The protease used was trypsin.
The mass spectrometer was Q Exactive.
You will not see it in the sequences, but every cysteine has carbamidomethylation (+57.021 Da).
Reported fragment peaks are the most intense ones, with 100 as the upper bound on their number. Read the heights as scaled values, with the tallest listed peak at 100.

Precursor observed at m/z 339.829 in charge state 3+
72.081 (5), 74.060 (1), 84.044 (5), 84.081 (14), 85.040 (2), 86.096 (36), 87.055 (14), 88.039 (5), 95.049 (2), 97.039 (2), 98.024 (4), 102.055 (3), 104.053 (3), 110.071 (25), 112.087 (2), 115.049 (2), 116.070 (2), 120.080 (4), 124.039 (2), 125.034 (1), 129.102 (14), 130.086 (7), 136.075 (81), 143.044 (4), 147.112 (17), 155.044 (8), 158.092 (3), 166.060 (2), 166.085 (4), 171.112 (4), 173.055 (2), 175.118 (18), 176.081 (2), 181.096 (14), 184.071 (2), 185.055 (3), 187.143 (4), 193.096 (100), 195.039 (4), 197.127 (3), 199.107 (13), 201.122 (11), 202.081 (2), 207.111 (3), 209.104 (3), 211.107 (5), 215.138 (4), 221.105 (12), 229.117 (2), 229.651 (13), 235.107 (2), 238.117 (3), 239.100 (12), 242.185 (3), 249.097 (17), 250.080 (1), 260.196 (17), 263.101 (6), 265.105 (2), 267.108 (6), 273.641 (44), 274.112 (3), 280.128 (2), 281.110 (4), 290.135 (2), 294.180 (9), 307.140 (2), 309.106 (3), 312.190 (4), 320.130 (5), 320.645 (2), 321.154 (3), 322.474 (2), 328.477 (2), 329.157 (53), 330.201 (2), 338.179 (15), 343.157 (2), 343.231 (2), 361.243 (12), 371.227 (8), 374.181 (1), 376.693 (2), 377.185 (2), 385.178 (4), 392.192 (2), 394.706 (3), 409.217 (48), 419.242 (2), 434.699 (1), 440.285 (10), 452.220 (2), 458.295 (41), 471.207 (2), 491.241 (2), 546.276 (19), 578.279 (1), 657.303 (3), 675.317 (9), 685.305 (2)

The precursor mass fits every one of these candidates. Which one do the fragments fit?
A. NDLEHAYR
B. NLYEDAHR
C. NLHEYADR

It's A: NDLEHAYR.

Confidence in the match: 0.99
Assigned peaks:
- 84.044: imm E-H2O
- 86.096: imm L/I
- 87.055: a(1)
- 88.039: imm D
- 102.055: imm E
- 110.071: imm H
- 112.087: imm R-NH3
- 136.075: imm Y
- 158.092: y(1)-NH3
- 175.118: y(1)
- 201.122: int(DL-CO)
- 202.081: a(2)
- 207.111: int(AY-CO)
- 209.104: int(HA)
- 229.117: int(DL)
- 235.107: int(AY)
- 249.097: int(EH-H2O)
- 267.108: int(EH)
- 273.641: y(4)++
- 321.154: y(2)-NH3
- 329.157: y(5)-H2O++
- 338.179: y(2)
- 343.157: b(3)
- 392.192: y(3)-NH3
- 394.706: y(6)++
- 409.217: y(3)
- 452.220: y(7)++
- 546.276: y(4)
- 657.303: y(5)-H2O
- 675.317: y(5)